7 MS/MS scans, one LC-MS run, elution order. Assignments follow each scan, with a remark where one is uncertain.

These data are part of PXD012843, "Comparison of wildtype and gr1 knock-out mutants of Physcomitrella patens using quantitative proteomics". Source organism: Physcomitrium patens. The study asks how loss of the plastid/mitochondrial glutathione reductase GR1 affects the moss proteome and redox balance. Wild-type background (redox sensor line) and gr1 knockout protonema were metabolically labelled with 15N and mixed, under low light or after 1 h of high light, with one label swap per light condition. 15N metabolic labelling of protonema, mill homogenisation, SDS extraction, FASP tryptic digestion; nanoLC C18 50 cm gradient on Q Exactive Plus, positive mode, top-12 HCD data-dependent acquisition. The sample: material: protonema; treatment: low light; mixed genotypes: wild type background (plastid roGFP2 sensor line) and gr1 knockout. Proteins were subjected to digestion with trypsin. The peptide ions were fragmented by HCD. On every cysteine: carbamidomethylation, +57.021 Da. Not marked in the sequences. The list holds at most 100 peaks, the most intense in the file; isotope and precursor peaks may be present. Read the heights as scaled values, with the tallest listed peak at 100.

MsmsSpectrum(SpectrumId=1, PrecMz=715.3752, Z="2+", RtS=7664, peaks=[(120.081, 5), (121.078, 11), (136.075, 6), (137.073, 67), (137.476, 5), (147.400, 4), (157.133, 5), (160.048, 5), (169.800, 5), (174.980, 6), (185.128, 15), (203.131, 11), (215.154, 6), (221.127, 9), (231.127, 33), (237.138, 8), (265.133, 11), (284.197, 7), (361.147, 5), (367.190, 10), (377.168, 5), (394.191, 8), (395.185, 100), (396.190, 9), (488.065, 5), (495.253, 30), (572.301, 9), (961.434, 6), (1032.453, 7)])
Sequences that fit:
1. ALVLAMEEPAAEGK picked at isotope +1: 90%
Explained peaks: 572.30 y6; 961.43 y9; 1032.45 y10; 185.13 b2; 284.20 b3; 157.13 a2

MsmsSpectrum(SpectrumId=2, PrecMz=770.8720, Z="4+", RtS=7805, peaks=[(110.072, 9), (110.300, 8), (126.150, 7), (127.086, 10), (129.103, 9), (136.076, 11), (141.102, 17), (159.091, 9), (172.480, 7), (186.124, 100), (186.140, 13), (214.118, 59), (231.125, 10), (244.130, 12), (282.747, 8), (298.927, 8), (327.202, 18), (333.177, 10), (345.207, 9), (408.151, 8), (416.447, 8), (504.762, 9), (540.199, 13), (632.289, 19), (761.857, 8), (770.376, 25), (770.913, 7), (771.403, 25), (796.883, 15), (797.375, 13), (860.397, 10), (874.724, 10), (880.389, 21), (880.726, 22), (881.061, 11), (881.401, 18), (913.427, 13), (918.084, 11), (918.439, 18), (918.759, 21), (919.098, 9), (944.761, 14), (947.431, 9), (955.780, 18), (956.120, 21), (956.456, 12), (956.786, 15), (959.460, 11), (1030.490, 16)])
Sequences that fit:
1. NVIIWGNHSSSQYPDVNHAVIDSPDGEK picked at isotope +2: 85%
2. none of these: 15%
Explained peaks: 333.18 y3; 632.29 y6; 860.40 y8; 959.46 y9; 1030.49 y10; 796.88 y15^2; 880.39 y24^3; 918.08 y25^3; 955.78 y26^3; 214.12 b2; 327.20 b3; 129.10 y1-H2O; 947.43 b17-H2O^2; 186.12 a2; 110.07 Imm-H; 136.08 Imm-Y; 159.09 Imm-W; 880.73 y24^3 isotope; 881.06 y24^3 2nd isotope; 881.40 y24^3 3rd isotope; 956.12 y26^3 isotope; 956.46 y26^3 2nd isotope; 956.79 y26^3 3rd isotope

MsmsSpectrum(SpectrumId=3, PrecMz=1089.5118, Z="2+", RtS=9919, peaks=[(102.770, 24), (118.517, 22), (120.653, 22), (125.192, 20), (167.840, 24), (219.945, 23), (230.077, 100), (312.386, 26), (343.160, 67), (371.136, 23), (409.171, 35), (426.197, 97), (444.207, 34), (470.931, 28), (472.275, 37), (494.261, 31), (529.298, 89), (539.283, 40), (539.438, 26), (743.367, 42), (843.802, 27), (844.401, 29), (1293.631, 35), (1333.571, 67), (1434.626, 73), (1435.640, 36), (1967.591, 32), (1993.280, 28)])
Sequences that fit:
1. DNLTLWTSDMQDEVGPEVK picked at isotope +1: 90%
Explained peaks: 472.28 y4; 529.30 y5; 1333.57 y12; 1434.63 y13; 230.08 b2; 343.16 b3; 444.21 b4; 743.37 b6; 426.20 b4-H2O; 539.28 b5-H2O; 1435.64 y13 isotope

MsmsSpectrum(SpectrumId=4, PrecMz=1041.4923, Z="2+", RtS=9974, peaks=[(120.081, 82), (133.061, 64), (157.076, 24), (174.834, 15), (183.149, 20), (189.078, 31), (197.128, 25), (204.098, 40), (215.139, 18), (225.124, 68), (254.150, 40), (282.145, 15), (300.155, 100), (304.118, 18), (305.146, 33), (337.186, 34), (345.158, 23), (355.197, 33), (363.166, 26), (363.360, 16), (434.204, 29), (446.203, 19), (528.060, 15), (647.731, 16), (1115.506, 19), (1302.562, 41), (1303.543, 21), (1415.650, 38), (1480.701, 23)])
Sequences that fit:
1. ELGMPIVM(+15.99)HDYLTGGFTAN: 80%
2. none of these: 20%
Explained peaks: 133.06 y1; 204.10 y2; 305.15 y3; 300.16 b3; 434.20 y4-H2O; 225.12 b2-H2O; 282.15 b3-H2O; 215.14 a2; 363.17 TGGF internal; 120.08 Imm-F

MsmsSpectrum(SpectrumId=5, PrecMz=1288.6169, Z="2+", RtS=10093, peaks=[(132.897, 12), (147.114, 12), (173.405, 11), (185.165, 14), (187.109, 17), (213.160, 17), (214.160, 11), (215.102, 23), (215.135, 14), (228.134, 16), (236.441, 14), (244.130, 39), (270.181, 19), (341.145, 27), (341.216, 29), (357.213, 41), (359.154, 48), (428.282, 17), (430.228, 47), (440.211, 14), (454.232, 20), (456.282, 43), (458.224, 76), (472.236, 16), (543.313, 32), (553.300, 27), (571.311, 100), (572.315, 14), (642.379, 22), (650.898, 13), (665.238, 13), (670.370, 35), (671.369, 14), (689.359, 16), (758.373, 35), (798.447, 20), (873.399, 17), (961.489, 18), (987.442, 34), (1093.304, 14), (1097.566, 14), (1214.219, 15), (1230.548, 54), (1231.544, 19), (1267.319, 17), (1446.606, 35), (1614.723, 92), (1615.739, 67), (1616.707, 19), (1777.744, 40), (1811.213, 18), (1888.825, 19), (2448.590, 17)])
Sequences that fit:
1. DVSGVLVQYPATDGSVNDYSDFVK picked at isotope +1: 99%
Explained peaks: 147.11 y1; 758.37 y6; 873.40 y7; 987.44 y8; 1230.55 y11; 1614.72 y15; 215.10 b2; 359.15 b4; 458.22 b5; 571.31 b6; 670.37 b7; 798.45 b8; 961.49 b9; 1888.83 y17-NH3; 341.15 b4-H2O; 440.21 b5-H2O; 553.30 b6-H2O; 187.11 a2; 430.23 a5; 543.31 a6; 642.38 a7; 185.17 VL-CO internal; 213.16 VL internal; 228.13 VQ internal; 244.13 VSG internal; 270.18 GVL internal; 341.22 LVQ internal; 357.21 SGVL internal; 572.32 b6 isotope; 671.37 b7 isotope; 1231.54 y11 isotope; 1615.74 y15 isotope

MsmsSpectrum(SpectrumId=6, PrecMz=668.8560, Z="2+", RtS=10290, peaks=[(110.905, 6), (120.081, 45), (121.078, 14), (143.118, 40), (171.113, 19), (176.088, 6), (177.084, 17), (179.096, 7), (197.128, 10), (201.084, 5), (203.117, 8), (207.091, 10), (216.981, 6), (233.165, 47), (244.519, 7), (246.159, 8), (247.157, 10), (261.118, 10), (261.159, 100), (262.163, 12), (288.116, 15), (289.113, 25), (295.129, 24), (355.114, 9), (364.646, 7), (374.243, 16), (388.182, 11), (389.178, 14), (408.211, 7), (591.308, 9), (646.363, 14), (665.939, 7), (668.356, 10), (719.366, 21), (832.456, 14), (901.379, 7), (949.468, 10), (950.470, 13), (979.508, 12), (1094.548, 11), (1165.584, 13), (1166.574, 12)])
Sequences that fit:
1. GIADFLQEVTSR picked at isotope +1: 99%
Explained peaks: 591.31 y5; 719.37 y6; 832.46 y7; 1094.55 y9; 1165.58 y10; 171.11 b2; 408.21 y7-NH3^2; 143.12 a2; 120.08 Imm-F

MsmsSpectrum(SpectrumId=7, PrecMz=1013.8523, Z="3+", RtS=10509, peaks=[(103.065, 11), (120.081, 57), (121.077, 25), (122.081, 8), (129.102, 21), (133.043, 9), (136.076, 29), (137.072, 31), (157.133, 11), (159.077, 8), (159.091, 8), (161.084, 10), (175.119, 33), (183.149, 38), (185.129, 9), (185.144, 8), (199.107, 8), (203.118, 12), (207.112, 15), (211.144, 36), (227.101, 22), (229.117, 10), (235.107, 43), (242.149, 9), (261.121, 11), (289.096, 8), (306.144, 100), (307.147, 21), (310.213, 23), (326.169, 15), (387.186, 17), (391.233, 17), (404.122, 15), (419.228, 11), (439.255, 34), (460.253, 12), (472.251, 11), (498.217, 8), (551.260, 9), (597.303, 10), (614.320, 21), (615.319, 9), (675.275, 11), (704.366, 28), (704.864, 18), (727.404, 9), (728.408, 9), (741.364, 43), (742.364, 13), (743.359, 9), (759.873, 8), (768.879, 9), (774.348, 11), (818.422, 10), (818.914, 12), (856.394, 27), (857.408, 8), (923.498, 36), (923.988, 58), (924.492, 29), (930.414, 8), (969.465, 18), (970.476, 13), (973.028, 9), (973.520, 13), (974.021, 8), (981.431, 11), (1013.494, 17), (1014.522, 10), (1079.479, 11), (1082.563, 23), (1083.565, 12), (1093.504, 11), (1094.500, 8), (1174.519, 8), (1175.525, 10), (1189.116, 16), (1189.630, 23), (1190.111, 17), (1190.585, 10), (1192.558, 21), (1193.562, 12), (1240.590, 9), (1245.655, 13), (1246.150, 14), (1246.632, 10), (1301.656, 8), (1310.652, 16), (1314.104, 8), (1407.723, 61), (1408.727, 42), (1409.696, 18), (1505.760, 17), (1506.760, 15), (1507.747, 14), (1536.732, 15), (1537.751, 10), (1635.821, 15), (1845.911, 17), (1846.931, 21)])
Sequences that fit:
1. YAAICQDTGLVPIVEPEVLLDGSHGIDR picked at isotope +2: 99%
Explained peaks: 175.12 y1; 460.25 y4; 597.30 y5; 741.36 y7; 856.39 y8; 969.47 y9; 1082.56 y10; 1310.65 y12; 1407.72 y13; 704.37 y13^2; 768.88 y14^2; 1635.82 y15; 818.42 y15^2; 923.50 y17^2; 973.03 y18^2; 235.11 b2; 306.14 b3; 419.23 b4; 1093.50 b10; 1192.56 b11; 759.87 y14-H2O^2; 1301.66 y24-NH3^2; 1175.53 b11-NH3; 207.11 a2; 391.23 a4; 310.21 LVP internal; 326.17 VEP internal; 387.19 DTGL internal; 404.12 CQD internal; 439.26 PIVE internal; 133.04 Imm-C(cam); 136.08 Imm-Y; 307.15 b3 isotope; 704.86 y13^2 isotope; 742.36 y7 isotope; 970.48 y9 isotope; 1083.57 y10 isotope; 1094.50 b10 isotope; 1193.56 b11 isotope; 1408.73 y13 isotope